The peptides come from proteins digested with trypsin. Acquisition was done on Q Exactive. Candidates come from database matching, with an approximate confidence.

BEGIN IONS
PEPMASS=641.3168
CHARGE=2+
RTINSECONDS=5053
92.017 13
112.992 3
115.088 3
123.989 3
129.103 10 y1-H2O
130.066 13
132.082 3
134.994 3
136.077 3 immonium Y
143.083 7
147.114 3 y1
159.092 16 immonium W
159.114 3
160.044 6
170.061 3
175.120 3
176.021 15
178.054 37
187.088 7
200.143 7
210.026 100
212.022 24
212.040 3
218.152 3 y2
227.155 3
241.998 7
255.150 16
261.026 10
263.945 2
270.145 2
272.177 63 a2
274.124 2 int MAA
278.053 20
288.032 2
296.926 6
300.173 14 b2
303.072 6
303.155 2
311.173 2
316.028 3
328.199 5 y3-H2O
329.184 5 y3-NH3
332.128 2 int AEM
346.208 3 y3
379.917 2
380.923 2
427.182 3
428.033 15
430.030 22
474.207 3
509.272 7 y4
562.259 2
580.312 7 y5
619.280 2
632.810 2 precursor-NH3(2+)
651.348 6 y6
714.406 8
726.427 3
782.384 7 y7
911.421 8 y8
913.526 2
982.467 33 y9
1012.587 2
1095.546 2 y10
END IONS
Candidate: WIAEMAAYQAK (confident, 99%)
Modified residues: none
Molecular formula: C59H88N14O16S
Theoretical neutral mass: 1280.6223 Da
Precursor mass error: -2.6 ppm
Cleavages seen: 10 of 10
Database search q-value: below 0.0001
Measured neutral mass: 1280.619 Da